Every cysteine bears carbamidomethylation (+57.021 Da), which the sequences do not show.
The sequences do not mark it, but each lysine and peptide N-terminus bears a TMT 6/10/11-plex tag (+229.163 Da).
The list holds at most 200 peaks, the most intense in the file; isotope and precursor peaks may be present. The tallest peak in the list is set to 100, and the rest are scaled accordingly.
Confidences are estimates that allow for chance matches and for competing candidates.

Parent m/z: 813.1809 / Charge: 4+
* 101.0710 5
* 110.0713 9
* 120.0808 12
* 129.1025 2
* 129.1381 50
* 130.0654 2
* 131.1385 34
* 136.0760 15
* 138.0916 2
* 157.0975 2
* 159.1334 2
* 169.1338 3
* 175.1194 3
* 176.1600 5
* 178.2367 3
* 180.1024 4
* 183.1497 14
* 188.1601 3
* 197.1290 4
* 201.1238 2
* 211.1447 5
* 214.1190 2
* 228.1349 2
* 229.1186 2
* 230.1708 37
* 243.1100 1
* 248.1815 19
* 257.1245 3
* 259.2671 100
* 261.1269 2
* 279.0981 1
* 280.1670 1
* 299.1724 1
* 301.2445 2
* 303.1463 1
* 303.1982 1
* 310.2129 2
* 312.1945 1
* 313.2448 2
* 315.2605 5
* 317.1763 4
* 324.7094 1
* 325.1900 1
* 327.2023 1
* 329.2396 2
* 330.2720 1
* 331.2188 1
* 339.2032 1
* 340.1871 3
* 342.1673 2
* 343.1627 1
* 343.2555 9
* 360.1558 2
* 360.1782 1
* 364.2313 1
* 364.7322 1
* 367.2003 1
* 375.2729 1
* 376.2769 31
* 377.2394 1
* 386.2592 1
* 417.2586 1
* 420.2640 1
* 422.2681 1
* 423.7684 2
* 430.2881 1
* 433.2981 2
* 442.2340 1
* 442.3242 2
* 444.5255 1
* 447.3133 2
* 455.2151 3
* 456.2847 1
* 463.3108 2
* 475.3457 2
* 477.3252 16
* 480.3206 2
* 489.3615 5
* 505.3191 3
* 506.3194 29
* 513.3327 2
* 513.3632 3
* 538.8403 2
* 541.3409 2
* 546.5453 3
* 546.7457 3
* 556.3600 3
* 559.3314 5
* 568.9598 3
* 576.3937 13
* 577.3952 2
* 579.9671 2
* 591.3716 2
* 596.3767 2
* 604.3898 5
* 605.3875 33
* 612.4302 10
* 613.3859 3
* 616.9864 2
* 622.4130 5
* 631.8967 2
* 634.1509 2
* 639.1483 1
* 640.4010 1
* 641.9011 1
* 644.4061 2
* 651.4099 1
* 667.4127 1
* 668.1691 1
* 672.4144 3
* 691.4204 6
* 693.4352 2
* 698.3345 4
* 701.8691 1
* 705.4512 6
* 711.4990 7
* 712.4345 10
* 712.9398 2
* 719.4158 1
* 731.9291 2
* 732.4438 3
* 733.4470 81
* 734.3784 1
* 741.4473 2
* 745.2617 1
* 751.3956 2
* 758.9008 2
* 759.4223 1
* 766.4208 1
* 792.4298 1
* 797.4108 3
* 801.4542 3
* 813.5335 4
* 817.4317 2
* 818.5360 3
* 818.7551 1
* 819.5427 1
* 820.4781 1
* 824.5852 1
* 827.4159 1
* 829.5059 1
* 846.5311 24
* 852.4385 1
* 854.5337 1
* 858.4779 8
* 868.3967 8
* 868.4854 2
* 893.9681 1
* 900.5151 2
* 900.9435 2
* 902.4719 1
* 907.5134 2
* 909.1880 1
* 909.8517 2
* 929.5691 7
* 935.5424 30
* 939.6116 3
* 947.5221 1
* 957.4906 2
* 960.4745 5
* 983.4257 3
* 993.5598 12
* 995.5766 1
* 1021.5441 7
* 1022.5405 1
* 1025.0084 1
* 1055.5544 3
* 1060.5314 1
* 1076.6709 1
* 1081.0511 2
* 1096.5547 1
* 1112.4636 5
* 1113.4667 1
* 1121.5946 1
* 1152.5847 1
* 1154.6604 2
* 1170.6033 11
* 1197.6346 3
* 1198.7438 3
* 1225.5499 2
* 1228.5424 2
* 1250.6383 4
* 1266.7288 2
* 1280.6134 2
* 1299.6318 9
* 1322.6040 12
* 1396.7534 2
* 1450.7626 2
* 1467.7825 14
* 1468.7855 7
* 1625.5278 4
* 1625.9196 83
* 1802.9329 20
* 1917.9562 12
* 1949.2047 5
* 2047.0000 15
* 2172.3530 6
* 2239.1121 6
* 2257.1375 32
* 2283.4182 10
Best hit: LYVQIM[Oxidation]PLEDANTYRFDPFDVTK, high, 99%
Formula: C144[13C]8H231N31[15N]2O43S; Monoisotopic mass: 3248.6833 Da; Mass error: +3.4 ppm; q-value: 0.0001; Protein match: Vegetative catalase (katA, P26901)
Labelled peaks: 101.0710 -> Q immonium, 120.0808 -> F immonium, 129.1381 -> reporter, 131.1385 -> reporter, 136.0760 -> Y immonium, 183.1497 -> int(PL-CO), 201.1238 -> int(VT), 211.1447 -> int(PL), 228.1349 -> int(VQ), 230.1708 -> intact tag, 261.1269 -> int(IM[Oxidation]), 315.2605 -> a1, 340.1871 -> int(PLE), 343.2555 -> b1, 360.1558 -> int(FDP), 376.2769 -> y1, 455.2151 -> int(PLED), 477.3252 -> y2, 506.3194 -> b2, 576.3937 -> y3, 577.3952 -> y3 iso1, 605.3875 -> b3, 691.4204 -> y4, 705.4512 -> a4, 733.4470 -> b4, 758.9008 -> y10++, 818.5360 -> a5, 819.5427 -> a5 iso1, 820.4781 -> y5-H2O, 829.5059 -> b5-NH3, 846.5311 -> b5, 929.5691 -> b6-CH4SO, 935.5424 -> y6, 993.5598 -> b6, 1197.6346 -> y8, 1802.9329 -> y13, 1917.9562 -> y14, 2047.0000 -> y15, 2239.1121 -> y17-H2O, 2257.1375 -> y17

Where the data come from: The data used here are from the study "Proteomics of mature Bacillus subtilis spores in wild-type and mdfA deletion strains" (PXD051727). Taxon: Bacillus subtilis PY79. Sample conditions: strain: PY79; material: mature spores; extract: high pH reversed-phase peptide fraction; fraction: 6. The sample was digested using trypsin. The data come from Orbitrap Fusion.